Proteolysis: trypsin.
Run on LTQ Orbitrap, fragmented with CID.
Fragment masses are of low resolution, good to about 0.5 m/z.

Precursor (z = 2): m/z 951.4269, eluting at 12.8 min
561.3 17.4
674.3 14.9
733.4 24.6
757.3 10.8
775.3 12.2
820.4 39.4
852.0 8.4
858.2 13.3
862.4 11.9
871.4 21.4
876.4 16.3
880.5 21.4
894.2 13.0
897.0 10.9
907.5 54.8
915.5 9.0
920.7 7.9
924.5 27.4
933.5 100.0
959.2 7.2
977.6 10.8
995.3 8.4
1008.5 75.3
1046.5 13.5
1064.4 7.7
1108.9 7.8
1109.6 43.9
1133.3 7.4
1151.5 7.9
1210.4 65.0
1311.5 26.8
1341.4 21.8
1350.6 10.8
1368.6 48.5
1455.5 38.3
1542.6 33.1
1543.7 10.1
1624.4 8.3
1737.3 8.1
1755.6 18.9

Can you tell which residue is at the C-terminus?
The residue is lysine (K).

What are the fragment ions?
y5 (561.3); b8-H2O (674.3); y7 (733.4); b9-H2O (775.3); y8 (820.4); y17++ (852.0); y18-H2O++ (871.4); b10-H2O (876.4); y18++ (880.5); b10 (894.2); y9 (907.5); b11 (995.3); y10 (1008.5); b12-H2O (1064.4); y11 (1109.6); b13-H2O (1151.5); y12 (1210.4); y13 (1311.5); b15 (1341.4); y14-H2O (1350.6); y14 (1368.6); y15 (1455.5); y16 (1542.6); b18-H2O (1624.4); b19 (1755.6)

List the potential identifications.
AAGC[+57.0215]SSGTTTTSSGDSDVIK - high

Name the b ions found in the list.
b10, b11, b15 and b19.

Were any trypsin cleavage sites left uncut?
It has none.

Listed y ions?
y5, y7, y8, y9, y10, y11, y12, y13, y14, y15, y16, y17 and y18.